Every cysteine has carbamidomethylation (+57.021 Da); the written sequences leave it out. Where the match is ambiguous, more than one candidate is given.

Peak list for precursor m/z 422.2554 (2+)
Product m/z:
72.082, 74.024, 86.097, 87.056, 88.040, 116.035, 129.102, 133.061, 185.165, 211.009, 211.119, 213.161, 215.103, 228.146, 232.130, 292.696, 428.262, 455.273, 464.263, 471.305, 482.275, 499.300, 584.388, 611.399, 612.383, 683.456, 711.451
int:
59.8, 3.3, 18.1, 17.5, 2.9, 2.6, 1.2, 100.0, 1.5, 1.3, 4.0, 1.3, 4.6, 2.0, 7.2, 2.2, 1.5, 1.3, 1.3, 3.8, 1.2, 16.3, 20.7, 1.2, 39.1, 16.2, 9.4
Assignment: ARVTALVN 99%
PTMs: none | Elemental formula: C36H66N12O11 | Monoisotopic mass: 842.4974 Da | Error: -1.4 ppm | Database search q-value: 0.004 | Residues whose order the peaks leave open: A1-R2, V3-T4
Assigned peaks: {"V immonium": 72.082, "L/I immonium": 86.097, "N immonium": 87.056, "y1-17": 116.035, "y1": 133.061, "LV-28 internal": 185.165, "b2-17": 211.119, "LV internal": 213.161, "y2-17": 215.103, "b2": 228.146, "y2": 232.130, "b4": 428.262, "a5": 471.305, "b5-17": 482.275, "b5": 499.300, "a6": 584.388, "b6": 612.383, "a7": 683.456, "b7": 711.451}

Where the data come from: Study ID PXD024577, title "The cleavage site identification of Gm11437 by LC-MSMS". Sample from Mus musculus. Sample details: strain: Sf9 cells; material: purified protein from culture medium (gel band); genotype: expression of mouse Gm11437-FLAG-His; extract: in-gel digestion. enzyme=chymotrypsin. MS instrument: Q Exactive.